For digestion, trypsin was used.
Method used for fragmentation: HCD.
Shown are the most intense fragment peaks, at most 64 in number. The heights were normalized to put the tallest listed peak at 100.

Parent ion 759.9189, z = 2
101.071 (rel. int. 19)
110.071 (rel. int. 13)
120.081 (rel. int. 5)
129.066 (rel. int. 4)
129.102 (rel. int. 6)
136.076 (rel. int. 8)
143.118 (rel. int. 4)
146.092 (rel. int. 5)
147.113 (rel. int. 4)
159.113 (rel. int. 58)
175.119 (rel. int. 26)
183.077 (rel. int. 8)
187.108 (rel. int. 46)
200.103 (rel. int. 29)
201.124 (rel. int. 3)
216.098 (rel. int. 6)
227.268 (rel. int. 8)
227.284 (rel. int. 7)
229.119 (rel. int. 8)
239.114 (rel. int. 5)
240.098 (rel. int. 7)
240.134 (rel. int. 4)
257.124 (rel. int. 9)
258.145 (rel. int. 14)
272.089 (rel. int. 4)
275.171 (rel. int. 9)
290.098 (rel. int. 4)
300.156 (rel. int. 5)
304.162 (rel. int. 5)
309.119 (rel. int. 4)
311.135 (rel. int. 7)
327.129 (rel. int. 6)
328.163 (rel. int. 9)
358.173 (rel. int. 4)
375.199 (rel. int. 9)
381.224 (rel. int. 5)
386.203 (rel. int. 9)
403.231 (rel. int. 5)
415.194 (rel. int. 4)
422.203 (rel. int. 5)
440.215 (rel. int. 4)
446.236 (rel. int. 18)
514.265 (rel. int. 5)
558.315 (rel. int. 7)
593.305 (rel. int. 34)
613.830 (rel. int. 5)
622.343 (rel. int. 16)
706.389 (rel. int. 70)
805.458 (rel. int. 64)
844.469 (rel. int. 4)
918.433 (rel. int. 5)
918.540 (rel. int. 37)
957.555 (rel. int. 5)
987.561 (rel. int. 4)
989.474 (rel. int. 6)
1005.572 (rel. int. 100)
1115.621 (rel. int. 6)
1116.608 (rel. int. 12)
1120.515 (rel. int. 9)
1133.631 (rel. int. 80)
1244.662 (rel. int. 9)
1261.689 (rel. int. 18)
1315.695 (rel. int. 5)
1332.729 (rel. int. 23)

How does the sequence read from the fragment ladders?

The 2+ precursor at m/z 759.9189 corresponds to a neutral mass of 1517.823 Da.

y series, read from the C-terminus, beginning at water plus a proton (19.018):
y1 175.119: +156.101 = R
y2 304.162: +129.043 = E
y3 375.199: +71.037 = A
y4 446.236: +71.037 = A
y5 593.305: +147.069 = F
y6 706.389: +113.084 = L/I
y7 805.458: +99.069 = V
y8 918.540: +113.082 = L/I
y9 1005.572: +87.032 = S
y10 1133.631: +128.059 = Q
y11 1261.689: +128.058 = Q
y12 1332.729: +71.040 = A
Taking the last y ion from MH+ leaves 186.10 = a gap that could be S + V

Reading the b ions from the N-terminus, with a proton (1.007) as the start:
b2 187.108: +186.101 = a gap that could be S + V
b3 258.145: +71.037 = A
b4 386.203: +128.058 = Q
b5 514.265: +128.062 = Q

What the steps support is <gap 186.101>AQQSLVLFAAER; they leave the rest open. L is written for L/I.

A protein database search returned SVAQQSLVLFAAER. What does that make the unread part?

186.101 = SV (calculated 186.100)
Whole peptide: calculated 1517.820 Da, measured 1517.823.

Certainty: 0.99
Identified fragments: 101.071 [Q immonium] | 120.081 [F immonium] | 159.113 [a2] | 175.119 [y1] | 187.108 [b2] | 200.103 [AQ internal] | 201.124 [SL internal] | 216.098 [QS internal] | 240.134 [b3-H2O] | 257.124 [QQ internal] | 258.145 [b3] | 304.162 [y2] | 328.163 [AQQ internal] | 358.173 [y3-NH3] | 375.199 [y3] | 386.203 [b4] | 403.231 [y7++] | 415.194 [AQQS internal] | 446.236 [y4] | 514.265 [b5] | 558.315 [y10-H2O++] | 593.305 [y5] | 622.343 [y11-H2O++] | 706.389 [y6] | 805.458 [y7] | 918.540 [y8] | 987.561 [y9-H2O] | 1005.572 [y9] | 1115.621 [y10-H2O] | 1116.608 [y10-NH3] | 1133.631 [y10] | 1244.662 [y11-NH3] | 1261.689 [y11] | 1315.695 [y12-NH3] | 1332.729 [y12]